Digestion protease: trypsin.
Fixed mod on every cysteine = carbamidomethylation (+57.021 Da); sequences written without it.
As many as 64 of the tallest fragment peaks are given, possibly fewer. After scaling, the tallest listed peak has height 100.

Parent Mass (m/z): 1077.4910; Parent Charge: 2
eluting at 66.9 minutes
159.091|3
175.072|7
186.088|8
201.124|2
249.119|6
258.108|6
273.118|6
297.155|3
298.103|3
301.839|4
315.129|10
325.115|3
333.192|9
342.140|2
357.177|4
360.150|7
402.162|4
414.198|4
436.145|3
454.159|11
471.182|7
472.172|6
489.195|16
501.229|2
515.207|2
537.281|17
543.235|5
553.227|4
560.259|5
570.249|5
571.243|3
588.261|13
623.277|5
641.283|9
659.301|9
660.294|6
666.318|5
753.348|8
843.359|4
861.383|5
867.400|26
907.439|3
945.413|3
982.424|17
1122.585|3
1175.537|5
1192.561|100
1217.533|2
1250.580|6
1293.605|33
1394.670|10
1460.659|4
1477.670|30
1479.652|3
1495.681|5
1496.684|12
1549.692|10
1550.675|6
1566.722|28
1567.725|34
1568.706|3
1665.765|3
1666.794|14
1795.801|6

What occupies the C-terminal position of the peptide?
That is lysine (K).

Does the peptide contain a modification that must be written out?
Yes. On the peptide: oxidation on W8.

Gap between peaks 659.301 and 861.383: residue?
Gap 202.082: tryptophan (W) with oxidation, residue mass 202.074.

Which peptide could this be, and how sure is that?
SSGQEVAW[Oxidation]TPIDNSEGFWK [highly likely, 90%]

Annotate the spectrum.
159.091  imm. W
175.072  b2
186.088  int(GQ)
258.108  int(QE)
273.118  int(SGQ)
315.129  int(GQE)
333.192  y2
342.140  b4-H2O
357.177  int(QEV)
360.150  b4
402.162  int(SGQE)
414.198  int(GQEV)
471.182  b5-H2O
472.172  b5-NH3
489.195  b5
537.281  y4
570.249  b6-H2O
571.243  b6-NH3
588.261  b6
641.283  b7-H2O
659.301  b7
666.318  y5
753.348  y6
843.359  b8-H2O
861.383  b8
867.400  y7
982.424  y8
1175.537  y10-NH3
1192.561  y10
1293.605  y11
1477.670  y12-H2O
1495.681  y12
1549.692  y13-NH3
1566.722  y13
1567.725  y13 13C
1665.765  y14

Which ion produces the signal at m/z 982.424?
m/z 982.424, ion y8, the last 8 residues (DNSEGFWK), charge 1+.

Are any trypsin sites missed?
No site was missed.

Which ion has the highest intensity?
The peak at m/z 1192.561 is y10: the last 10 residues (PIDNSEGFWK), charge 1+.